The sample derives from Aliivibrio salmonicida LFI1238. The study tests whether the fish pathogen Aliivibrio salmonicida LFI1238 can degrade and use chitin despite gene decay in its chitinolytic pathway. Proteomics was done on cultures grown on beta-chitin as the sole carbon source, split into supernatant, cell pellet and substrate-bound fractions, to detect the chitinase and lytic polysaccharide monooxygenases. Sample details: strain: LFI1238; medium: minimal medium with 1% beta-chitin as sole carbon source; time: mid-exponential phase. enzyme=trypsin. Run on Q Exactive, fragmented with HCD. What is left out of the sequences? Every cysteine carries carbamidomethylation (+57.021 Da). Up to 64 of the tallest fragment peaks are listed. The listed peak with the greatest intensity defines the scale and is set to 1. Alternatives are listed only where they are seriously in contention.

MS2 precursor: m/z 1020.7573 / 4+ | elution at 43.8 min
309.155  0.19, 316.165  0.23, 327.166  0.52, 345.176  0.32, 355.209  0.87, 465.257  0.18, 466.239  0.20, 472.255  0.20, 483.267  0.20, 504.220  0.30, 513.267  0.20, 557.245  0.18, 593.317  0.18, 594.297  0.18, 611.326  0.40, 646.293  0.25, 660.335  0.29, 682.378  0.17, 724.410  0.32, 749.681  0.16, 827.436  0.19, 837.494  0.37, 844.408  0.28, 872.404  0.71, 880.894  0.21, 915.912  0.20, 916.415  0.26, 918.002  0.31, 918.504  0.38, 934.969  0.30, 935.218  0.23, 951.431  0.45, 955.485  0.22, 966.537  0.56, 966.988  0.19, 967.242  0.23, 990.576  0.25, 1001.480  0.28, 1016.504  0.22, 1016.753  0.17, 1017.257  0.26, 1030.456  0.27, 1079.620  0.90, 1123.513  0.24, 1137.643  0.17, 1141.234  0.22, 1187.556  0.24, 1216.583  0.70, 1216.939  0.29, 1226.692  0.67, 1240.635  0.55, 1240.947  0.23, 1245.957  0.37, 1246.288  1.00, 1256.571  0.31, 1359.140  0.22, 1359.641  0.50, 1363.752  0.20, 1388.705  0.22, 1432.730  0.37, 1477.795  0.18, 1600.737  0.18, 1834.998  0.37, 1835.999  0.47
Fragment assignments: 355.209 -> y3, 483.267 -> y4, 611.326 -> y5, 724.410 -> y6, 837.494 -> y7, 966.537 -> y8, 1079.620 -> y9, 1226.692 -> y10, 1363.752 -> y11, 682.378 -> y11^2, 1477.795 -> y12, 1834.998 -> y15, 918.002 -> y15^2, 1240.635 -> y22^2, 827.436 -> y22^3, 1432.730 -> y26^2, 955.485 -> y26^3, 1245.957 -> y34^3, 345.176 -> b3, 513.267 -> b5, 660.335 -> b6, 1216.583 -> b11, 1600.737 -> b15, 1123.513 -> b22^2, 1359.140 -> b26^2, 465.257 -> y4-H2O, 466.239 -> y4-NH3, 594.297 -> y5-NH3, 327.166 -> b3-H2O, 1016.504 -> p-NH3^4, 316.165 -> internal-PAF, 472.255 -> internal-PLFN, 504.220 -> internal-PGPHD, 918.504 -> y15^2 13C, 1016.753 -> p-NH3^4 13C, 1246.288 -> y34^3 13C, 1359.641 -> b26^2 13C, 1835.999 -> y15 13C
Suggested sequence: TDKPAFSFQGHPEASPGPHDAAPLFNHFIELIQQHKA
Match confidence: fairly high, 90%
Alternatives: none close
Modified residues: none; Formula: C187H271N51O53; Neutral mass: 4079.000 Da; Stretches of unproven order: T1-K3, P4-A5, S7-H11, P12-S15, P16-A22, P23-F25, H35-A37